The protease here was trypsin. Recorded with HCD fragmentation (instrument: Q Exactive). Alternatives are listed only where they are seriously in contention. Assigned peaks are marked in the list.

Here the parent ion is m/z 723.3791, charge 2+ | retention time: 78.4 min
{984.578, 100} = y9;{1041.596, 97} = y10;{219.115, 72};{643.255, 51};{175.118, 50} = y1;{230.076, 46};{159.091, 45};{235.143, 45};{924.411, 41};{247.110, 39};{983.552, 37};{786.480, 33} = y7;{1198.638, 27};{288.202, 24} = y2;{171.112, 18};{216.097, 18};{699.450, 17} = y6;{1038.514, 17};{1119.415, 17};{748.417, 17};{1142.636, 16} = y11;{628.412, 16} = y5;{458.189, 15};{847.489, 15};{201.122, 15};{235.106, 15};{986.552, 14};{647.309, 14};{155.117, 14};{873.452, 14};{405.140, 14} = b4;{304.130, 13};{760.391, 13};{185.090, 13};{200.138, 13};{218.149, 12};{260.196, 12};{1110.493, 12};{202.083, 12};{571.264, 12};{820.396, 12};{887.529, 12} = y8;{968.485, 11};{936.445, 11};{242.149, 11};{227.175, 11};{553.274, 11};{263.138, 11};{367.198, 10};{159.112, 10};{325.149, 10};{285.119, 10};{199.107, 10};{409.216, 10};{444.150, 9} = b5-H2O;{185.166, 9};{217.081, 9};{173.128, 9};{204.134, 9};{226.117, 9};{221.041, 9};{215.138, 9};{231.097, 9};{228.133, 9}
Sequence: GDMTGPTSAQIVLR
Probability correct: 90%
Modified residues: none
Molecular formula: C60H104N18O21S
Error: +6.4 ppm
Backbone bonds with an ion: 9 of 13
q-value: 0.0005
Neutral mass: 1444.744 Da
Stretches of unproven order: G1-M3, Q10-V12